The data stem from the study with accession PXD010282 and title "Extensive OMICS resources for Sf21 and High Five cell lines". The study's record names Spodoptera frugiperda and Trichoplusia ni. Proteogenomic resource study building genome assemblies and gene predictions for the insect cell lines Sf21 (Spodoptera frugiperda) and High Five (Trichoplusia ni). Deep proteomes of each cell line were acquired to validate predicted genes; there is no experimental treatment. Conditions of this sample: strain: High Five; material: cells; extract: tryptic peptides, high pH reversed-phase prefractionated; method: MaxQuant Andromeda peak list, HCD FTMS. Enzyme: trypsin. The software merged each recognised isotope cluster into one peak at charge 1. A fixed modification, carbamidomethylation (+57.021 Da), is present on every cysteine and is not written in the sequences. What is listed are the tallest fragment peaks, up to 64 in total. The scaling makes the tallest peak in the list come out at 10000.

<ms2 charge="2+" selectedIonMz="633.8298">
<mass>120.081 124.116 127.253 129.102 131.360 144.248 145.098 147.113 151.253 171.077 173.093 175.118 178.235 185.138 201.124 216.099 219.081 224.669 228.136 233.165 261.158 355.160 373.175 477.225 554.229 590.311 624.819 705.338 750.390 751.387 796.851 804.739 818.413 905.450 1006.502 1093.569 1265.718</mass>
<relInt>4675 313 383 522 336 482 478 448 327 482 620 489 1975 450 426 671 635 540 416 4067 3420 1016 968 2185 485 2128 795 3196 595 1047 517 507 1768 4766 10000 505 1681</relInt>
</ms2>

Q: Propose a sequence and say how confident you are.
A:
- FLTSLDLGMNR, probability 99%

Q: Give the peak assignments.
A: 175.118 -> y1 | 477.225 -> y4 | 590.311 -> y5 | 705.338 -> y6 | 818.413 -> y7 | 905.450 -> y8 | 1006.502 -> y9 | 261.158 -> b2 | 233.165 -> a2 | 624.819 -> parent-H2O++ | 201.124 -> SL internal | 120.081 -> Imm-F

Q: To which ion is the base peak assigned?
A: Peak at m/z 1006.502, assigned y9: the last 9 residues (TSLDLGMNR), charge 1+.